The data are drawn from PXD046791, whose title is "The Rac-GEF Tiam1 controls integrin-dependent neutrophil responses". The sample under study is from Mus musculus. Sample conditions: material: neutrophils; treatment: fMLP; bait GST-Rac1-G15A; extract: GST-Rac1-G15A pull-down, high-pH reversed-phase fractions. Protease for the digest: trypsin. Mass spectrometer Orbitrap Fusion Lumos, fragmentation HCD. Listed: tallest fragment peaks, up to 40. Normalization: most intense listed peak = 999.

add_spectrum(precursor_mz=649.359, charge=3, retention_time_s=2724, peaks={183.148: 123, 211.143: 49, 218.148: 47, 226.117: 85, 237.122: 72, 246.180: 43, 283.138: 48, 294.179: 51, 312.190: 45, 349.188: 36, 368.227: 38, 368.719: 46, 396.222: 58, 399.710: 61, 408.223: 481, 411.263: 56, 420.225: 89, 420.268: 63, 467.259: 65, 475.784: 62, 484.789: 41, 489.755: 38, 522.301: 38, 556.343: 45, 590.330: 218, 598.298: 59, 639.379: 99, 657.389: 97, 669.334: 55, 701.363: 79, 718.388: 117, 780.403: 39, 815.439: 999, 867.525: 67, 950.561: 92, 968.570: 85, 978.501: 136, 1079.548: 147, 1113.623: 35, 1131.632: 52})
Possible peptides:
1) EK[+57.0215]KLTPITYPQGLAMAK 30%
2) EKK[+57.0215]LTPITYPQGLAMAK 30%
3) [+57.0215]-EKKLTPITYPQGLAMAK 10%
Fragment annotation (first sequence):
int. PI-CO	183.148
int. PI	211.143
y2+	218.148
int. PQ	226.117
int. PQG	283.138
int. LTP-H2O	294.179
int. LTP	312.190
y3+	349.188
b6-H2O++	368.719
int. PQGL	396.222
y8-NH3++	399.710
y8++	408.223
y4+	420.225
int. PQGLA	467.259
b8-H2O++	475.784
b8++	484.789
y9++	489.755
b4+	556.343
y6+	590.330
int. PQGLAM	598.298
b5-H2O+	639.379
b5+	657.389
y7-NH3+	701.363
y7+	718.388
y8+	815.439
b7+	867.525
b8-H2O+	950.561
b8+	968.570
y9+	978.501
y10+	1079.548
b9-H2O+	1113.623
b9+	1131.632